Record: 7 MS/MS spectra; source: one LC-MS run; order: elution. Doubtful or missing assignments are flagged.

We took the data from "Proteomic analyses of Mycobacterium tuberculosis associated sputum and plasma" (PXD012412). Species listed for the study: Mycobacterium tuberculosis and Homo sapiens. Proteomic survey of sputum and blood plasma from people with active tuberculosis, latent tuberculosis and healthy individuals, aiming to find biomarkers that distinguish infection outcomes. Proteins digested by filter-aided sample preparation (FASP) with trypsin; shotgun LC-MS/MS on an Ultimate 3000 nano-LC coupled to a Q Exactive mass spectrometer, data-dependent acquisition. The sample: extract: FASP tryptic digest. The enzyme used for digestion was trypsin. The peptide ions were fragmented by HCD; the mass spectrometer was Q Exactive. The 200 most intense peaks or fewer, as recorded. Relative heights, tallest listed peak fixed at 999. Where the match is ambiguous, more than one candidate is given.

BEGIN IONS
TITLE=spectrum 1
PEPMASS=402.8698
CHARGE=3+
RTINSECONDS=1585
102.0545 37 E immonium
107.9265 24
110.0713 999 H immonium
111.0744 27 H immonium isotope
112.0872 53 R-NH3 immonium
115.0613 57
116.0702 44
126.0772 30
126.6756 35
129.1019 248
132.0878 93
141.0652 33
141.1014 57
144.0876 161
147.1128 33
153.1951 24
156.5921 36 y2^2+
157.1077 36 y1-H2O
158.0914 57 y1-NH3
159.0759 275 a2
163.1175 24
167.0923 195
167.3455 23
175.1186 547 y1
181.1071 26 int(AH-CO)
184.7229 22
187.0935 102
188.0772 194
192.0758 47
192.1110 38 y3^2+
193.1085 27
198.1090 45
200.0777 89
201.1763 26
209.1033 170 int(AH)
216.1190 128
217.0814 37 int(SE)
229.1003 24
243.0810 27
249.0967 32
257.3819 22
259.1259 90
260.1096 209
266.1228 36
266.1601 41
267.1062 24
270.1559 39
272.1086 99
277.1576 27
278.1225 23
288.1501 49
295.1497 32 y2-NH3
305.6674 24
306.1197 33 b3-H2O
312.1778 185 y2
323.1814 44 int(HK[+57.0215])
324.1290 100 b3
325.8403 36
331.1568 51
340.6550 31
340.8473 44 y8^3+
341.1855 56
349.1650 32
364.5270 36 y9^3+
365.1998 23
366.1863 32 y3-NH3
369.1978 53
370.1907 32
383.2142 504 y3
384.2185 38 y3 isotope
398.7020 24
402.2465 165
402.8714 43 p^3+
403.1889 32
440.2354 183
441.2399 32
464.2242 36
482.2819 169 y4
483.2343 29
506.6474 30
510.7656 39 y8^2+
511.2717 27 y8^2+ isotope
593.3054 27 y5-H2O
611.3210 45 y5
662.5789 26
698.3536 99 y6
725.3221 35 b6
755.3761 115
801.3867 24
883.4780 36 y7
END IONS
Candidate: DAHK[+57.0215]SEVAHR
Est. probability: 0.60
Not ruled out: DAHKSE[+57.0215]VAHR (0.10)

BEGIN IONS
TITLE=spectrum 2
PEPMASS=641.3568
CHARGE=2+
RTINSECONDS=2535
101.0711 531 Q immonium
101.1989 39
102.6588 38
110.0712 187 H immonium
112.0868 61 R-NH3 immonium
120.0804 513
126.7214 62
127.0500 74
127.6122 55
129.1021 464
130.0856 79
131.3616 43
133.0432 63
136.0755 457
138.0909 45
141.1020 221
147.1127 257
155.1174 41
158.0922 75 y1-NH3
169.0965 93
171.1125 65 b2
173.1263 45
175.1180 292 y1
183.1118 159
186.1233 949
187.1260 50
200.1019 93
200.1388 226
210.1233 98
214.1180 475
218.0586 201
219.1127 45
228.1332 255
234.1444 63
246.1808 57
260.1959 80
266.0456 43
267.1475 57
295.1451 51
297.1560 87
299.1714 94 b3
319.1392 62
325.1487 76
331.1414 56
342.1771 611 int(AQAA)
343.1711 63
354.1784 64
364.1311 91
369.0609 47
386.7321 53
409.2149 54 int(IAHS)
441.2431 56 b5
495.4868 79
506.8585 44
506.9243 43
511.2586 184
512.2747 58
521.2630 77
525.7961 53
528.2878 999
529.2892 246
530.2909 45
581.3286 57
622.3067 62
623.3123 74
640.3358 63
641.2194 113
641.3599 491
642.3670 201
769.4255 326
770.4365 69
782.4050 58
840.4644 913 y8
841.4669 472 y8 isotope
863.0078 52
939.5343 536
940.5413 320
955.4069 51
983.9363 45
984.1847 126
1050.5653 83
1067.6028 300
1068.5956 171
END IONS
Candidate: VAQAASGIIAHSR as its M+1 isotope
Est. probability: 0.15
Not ruled out: KAPPPSGASQTIK (0.10)

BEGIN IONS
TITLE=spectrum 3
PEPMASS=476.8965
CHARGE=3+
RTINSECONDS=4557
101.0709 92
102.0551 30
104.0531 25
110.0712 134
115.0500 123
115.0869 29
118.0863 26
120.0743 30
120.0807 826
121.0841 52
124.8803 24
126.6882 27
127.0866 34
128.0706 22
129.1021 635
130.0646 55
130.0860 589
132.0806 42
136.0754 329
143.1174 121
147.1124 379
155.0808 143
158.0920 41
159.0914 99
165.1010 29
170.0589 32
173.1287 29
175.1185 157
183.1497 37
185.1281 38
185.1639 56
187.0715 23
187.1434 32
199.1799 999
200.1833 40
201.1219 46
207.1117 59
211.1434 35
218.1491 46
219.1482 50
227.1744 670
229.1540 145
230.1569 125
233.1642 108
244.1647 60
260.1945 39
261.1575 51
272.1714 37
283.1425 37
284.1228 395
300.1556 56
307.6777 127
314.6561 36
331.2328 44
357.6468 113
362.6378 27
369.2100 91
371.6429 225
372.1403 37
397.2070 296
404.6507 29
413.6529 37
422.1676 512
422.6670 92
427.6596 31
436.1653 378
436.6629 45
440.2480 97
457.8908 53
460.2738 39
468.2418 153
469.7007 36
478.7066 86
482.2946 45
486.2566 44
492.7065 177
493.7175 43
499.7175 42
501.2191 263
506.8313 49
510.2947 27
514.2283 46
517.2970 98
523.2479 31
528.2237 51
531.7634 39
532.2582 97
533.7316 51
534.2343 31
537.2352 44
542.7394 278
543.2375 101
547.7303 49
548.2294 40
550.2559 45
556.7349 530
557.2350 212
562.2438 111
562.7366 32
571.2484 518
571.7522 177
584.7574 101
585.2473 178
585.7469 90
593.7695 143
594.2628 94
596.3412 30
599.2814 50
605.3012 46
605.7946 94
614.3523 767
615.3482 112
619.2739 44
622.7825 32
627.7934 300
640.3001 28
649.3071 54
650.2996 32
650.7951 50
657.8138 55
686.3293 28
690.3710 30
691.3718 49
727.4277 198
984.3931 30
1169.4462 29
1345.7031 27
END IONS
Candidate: no peptide assigned

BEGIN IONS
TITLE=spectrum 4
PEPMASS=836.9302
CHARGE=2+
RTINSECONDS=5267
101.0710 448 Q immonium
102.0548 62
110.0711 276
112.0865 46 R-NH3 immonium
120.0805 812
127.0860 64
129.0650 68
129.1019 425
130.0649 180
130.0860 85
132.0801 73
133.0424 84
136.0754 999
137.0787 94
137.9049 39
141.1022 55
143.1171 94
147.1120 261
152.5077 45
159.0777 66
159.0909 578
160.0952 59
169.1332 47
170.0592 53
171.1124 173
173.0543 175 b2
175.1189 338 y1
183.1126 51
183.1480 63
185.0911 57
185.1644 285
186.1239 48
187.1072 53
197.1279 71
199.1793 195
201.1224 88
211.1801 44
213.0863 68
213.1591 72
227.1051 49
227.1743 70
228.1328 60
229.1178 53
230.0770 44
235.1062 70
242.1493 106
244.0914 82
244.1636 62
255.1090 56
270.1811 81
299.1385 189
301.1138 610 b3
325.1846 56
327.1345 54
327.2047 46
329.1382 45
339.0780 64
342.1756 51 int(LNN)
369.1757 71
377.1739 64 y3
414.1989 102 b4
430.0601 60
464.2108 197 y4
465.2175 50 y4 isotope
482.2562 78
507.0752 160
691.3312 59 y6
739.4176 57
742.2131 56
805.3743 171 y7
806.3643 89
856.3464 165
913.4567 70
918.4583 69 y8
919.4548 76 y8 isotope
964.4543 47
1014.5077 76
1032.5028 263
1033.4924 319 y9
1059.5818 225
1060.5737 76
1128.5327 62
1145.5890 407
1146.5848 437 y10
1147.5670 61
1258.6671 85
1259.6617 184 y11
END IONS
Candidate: GDQLILN[+0.9840]LNNISSDR
Est. probability: 0.50
Not ruled out: GDQLILNLNNISSDR as its M+1 isotope (0.25); GDQLILNLN[+0.9840]NISSDR (0.05)
Source protein: BPI fold-containing family B member 1 (BPIFB1, Q8TDL5)
Organism: Homo sapiens

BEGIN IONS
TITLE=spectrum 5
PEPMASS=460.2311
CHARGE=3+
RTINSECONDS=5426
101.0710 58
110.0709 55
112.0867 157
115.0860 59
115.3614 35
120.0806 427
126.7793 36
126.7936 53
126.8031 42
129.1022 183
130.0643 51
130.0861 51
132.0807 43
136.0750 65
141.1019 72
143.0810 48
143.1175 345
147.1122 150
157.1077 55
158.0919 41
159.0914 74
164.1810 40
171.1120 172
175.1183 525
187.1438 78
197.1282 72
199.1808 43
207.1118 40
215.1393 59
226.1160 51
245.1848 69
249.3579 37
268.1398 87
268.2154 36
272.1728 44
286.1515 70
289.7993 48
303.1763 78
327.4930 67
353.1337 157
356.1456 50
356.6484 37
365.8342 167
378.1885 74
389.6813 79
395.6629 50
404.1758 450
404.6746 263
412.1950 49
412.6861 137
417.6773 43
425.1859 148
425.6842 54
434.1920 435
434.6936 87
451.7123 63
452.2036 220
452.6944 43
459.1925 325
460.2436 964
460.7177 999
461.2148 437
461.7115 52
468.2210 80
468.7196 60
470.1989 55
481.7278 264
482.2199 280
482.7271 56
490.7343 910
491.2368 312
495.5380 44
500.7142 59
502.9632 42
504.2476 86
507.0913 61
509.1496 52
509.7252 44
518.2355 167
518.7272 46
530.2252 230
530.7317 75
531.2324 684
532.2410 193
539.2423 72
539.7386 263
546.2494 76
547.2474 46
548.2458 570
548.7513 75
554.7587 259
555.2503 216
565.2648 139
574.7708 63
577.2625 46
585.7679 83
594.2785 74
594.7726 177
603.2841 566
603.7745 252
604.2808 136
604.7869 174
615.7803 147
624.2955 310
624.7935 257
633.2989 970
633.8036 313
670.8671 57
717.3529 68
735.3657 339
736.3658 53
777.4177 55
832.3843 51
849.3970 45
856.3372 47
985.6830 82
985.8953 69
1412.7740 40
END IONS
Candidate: unknown

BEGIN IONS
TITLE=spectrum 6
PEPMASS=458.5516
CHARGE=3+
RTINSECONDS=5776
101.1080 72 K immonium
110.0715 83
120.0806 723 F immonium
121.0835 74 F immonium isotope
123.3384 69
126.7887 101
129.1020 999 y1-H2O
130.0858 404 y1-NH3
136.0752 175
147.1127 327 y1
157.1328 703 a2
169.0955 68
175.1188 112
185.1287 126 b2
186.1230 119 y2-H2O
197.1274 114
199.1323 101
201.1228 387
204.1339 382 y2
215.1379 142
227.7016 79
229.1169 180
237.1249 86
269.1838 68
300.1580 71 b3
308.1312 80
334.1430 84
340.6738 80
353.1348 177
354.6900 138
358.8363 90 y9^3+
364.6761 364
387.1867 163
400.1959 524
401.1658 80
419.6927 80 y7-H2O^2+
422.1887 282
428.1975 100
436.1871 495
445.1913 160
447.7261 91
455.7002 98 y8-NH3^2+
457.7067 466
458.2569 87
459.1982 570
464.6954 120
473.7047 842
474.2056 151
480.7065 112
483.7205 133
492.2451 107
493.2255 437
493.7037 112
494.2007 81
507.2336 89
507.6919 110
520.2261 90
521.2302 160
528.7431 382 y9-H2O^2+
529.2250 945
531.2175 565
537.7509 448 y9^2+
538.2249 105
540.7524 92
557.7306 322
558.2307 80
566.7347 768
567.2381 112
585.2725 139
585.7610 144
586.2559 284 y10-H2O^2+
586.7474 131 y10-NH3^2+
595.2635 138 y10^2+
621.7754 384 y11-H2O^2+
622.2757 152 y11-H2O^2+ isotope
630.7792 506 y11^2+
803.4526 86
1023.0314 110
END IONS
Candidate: LADFALLC[+57.0215]LDGK with a calcium ion in place of two protons (+37.947 Da); the site is not settled
Est. probability: 0.40

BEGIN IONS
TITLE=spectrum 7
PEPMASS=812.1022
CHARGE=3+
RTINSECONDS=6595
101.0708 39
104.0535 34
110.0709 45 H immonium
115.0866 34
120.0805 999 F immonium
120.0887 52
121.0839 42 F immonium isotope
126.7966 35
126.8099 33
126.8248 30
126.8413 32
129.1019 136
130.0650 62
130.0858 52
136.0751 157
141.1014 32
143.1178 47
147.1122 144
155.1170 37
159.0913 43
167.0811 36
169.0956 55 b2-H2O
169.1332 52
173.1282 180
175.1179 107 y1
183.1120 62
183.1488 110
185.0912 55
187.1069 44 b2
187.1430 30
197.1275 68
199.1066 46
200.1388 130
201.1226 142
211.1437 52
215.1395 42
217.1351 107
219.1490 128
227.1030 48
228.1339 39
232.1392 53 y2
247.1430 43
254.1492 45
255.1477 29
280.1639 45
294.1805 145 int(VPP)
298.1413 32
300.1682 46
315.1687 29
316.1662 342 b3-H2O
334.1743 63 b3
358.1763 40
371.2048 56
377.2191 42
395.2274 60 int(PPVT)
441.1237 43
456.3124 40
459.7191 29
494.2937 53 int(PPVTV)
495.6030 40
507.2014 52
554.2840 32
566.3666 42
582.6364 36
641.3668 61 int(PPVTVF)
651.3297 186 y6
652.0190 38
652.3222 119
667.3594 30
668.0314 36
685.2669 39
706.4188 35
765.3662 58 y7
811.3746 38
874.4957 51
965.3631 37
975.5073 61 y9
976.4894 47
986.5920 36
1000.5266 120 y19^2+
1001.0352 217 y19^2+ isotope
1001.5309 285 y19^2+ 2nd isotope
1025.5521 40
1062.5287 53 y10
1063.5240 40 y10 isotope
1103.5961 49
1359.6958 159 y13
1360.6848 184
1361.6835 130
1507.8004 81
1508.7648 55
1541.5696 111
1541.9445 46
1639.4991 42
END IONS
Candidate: VSFVPPVTVFPSLSPLNPAHNGR as its M+2 isotope
Est. probability: 0.90
Modifications: none
Source protein: Mucin-5B (MUC5B, Q9HC84)
Organism: Homo sapiens